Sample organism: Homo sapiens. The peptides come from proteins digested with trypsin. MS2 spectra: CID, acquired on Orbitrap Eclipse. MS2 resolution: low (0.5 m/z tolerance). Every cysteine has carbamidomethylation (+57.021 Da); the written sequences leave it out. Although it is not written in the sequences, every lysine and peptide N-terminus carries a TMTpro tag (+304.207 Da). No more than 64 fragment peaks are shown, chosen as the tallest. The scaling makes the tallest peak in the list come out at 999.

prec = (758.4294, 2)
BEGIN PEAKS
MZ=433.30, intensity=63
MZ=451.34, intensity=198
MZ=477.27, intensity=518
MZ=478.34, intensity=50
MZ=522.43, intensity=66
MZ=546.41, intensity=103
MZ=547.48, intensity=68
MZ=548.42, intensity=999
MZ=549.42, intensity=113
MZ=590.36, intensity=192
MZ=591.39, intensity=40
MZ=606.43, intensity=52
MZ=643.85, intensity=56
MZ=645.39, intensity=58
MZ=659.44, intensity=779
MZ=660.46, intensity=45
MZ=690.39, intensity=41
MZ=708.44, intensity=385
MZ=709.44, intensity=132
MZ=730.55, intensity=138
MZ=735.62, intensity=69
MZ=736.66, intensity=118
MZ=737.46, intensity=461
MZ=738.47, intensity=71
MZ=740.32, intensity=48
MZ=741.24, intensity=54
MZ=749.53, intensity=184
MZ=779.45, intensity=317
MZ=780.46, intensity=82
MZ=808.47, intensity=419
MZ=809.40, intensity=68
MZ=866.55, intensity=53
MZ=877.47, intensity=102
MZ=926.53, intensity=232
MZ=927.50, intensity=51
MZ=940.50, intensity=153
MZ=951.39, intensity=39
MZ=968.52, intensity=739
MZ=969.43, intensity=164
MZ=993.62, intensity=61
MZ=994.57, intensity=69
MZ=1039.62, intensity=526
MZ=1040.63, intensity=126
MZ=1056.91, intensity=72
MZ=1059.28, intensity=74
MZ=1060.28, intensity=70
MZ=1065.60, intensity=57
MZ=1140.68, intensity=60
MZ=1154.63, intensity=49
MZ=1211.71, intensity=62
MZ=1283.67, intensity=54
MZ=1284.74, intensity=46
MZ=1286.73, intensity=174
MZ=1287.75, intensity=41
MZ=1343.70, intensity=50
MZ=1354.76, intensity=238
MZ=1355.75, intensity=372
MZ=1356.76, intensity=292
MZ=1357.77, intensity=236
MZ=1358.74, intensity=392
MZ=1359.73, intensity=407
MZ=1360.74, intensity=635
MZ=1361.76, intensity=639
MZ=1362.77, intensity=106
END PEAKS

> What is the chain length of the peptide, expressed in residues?
The peptide is 8 residues long.

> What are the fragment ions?
y1 at 451.34, y2 at 548.42, y3 at 708.44, y4 at 779.45, y5 at 926.53, y6 at 1039.62, y7 at 1154.63, b2 at 477.27, b3 at 590.36, b4 at 737.46, b5 at 808.47, b6 at 968.52, b7 at 1065.60, y1-18 at 433.30, y3-18 at 690.39, a6 at 940.50, prec-18^2 at 749.53, b2 M+1 at 478.34, y2 M+1 at 549.42, b3 M+1 at 591.39, y3 M+1 at 709.44, b4 M+1 at 738.47, y4 M+1 at 780.46, b5 M+1 at 809.40, y5 M+1 at 927.50, b6 M+1 at 969.43, y6 M+1 at 1040.63

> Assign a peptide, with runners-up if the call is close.
GDLFACPK (prob. 0.99)

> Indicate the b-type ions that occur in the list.
b2, b3, b4, b5, b6 and b7.

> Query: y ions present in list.
y1, y2, y3, y4, y5, y6 and y7.